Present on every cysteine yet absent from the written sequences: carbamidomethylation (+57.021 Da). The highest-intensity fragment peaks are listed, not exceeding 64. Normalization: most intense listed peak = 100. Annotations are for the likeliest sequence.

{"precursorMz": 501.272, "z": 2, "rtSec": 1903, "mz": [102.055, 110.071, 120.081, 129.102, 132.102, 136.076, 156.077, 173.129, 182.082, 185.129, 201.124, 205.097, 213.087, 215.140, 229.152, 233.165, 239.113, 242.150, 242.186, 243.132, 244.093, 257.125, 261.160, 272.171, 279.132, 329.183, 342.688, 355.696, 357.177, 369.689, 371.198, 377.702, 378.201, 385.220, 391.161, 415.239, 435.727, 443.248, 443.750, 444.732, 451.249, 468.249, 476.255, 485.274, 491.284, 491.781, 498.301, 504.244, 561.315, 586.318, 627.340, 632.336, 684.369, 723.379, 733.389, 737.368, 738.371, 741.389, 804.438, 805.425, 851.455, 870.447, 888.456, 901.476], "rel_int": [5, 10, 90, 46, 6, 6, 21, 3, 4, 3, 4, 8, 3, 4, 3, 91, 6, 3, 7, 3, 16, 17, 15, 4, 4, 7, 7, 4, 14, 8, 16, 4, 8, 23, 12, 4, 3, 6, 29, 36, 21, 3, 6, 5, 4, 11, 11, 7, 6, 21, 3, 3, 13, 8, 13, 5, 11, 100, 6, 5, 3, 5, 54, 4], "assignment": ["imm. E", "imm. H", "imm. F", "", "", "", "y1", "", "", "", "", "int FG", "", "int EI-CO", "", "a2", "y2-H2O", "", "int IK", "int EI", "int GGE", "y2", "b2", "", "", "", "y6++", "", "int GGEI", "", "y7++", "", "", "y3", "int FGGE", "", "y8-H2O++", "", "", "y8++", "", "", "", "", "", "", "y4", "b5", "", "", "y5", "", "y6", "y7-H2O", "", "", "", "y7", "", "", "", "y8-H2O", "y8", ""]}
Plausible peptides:
* IFGGEIKTH	firm, 99%
Modifications: none | Calculated mass: 1000.5342 Da | Organism: Homo sapiens | Order not shown by the fragments: none

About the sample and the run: The sample was prepared from Homo sapiens. The spectra were recorded with HCD fragmentation.